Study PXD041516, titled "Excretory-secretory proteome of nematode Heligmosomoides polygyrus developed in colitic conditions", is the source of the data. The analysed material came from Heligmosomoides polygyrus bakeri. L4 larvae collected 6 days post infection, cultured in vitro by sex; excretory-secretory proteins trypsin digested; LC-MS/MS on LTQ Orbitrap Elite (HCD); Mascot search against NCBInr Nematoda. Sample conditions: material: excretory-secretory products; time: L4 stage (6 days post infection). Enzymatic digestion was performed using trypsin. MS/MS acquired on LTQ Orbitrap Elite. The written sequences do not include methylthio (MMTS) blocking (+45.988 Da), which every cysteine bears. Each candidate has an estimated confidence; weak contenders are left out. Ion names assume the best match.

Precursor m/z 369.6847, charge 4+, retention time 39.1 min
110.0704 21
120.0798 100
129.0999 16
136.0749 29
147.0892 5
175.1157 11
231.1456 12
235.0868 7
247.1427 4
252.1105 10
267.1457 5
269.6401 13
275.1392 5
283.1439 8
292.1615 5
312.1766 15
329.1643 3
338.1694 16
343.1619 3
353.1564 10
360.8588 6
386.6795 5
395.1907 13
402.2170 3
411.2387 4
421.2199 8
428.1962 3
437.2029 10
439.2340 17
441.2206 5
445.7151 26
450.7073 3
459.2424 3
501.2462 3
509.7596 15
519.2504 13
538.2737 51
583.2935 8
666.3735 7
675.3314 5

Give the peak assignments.
y2: 312.1766
y3: 441.2206
y4: 538.2737
y4 2+: 269.6401
y5: 675.3314
y5 2+: 338.1694
y6 2+: 395.1907
y7 2+: 445.7151
y8 2+: 519.2504
b3: 439.2340
y5-H2O 2+: 329.1643
y6-NH3 2+: 386.6795
y7-NH3 2+: 437.2029
b2-NH3: 275.1392
b3-H2O: 421.2199
a3: 411.2387
int(NH): 252.1105
int(TNH): 353.1564
imm H: 110.0704
imm F: 120.0798
imm Y: 136.0749

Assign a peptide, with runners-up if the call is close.
KYFFTNHPEHR - 99%

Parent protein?
GLOBIN domain-containing protein (HPBE_LOCUS14590, A0A183G0G6), residues 52 to 62; it is shared, with other genes numbering 2.

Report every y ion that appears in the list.
y2, y3, y4, y5, y6, y7 and y8.